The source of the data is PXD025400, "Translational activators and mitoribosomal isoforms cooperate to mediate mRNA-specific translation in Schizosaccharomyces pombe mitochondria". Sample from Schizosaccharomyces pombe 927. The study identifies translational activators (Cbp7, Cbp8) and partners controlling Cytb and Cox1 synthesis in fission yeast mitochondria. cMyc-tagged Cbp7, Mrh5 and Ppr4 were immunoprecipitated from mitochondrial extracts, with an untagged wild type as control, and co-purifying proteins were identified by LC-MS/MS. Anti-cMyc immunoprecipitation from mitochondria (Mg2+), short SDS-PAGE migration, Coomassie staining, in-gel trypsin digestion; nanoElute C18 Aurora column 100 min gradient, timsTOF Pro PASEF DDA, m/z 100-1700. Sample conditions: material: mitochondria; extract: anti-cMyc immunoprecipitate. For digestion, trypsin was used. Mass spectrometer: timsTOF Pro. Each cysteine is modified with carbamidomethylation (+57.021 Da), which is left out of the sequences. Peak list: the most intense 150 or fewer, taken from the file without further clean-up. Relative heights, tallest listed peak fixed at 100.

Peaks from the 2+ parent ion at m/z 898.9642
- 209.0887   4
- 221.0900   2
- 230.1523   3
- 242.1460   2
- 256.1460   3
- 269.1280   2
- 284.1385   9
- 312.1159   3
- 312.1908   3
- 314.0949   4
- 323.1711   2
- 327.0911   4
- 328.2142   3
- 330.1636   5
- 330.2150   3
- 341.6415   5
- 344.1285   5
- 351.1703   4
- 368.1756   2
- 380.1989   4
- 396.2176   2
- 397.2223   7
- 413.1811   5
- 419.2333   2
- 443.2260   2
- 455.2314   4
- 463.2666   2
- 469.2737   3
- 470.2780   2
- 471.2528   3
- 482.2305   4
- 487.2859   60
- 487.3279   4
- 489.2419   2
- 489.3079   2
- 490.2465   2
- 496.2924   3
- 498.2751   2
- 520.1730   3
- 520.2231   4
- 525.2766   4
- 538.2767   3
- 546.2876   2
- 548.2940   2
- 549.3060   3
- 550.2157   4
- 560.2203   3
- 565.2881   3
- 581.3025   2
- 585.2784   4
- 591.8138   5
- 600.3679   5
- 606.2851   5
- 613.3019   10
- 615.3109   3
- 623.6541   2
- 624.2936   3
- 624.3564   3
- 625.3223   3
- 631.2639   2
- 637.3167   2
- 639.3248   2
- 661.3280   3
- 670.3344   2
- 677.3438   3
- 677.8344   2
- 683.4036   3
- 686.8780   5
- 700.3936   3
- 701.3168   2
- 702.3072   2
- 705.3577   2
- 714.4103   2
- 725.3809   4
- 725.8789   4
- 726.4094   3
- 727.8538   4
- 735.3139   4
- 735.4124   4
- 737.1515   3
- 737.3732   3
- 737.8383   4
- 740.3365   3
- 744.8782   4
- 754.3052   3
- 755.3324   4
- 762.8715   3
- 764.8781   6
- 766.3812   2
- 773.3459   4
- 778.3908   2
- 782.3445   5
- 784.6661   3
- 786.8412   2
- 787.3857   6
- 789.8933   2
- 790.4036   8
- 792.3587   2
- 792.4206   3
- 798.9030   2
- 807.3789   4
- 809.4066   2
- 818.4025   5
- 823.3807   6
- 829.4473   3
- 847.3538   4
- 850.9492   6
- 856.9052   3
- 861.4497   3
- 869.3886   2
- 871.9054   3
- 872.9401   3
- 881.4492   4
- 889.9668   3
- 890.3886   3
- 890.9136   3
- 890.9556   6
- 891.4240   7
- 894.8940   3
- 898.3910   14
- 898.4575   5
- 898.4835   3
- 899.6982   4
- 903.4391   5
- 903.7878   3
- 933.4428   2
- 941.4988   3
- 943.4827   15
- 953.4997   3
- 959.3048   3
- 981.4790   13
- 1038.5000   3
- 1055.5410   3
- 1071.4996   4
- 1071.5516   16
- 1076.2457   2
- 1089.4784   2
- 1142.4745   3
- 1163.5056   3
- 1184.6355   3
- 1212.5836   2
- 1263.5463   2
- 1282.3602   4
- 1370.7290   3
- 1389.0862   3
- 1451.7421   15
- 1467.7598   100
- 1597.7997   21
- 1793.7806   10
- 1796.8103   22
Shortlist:
1. SIEPWLQNDNIPKDK: 0.99
Mods: none | Calculated monoisotopic mass: 1795.9105 Da | Precursor error: +1.9 ppm | Bonds covered: 10 of 14 | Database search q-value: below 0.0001 | From protein: Succinate dehydrogenase [ubiquinone] iron-sulfur subunit, mitochondrial (sdh2, P21911) | Location: 156-170 | Species: Schizosaccharomyces pombe | Order taken from the database: S1-I2, P12-K15
Peak assignments: [(487.2859, "y4"), (600.3679, "y5"), (714.4103, "y6"), (829.4473, "y7"), (943.4827, "y8"), (1071.5516, "y9"), (1184.6355, "y10"), (1370.7290, "y11"), (1467.7598, "y12"), (798.9030, "y13++"), (330.1636, "b3"), (613.3019, "b5"), (469.2737, "y4-H2O"), (677.3438, "y11-NH3++"), (725.3809, "y12-H2O++"), (789.8933, "y13-H2O++"), (790.4036, "y13-NH3++"), (889.9668, "precursor-H2O++"), (397.2223, "PWL internal"), (413.1811, "EPW internal"), (639.3248, "PWLQN internal"), (725.8789, "y12-H2O++ iso1")]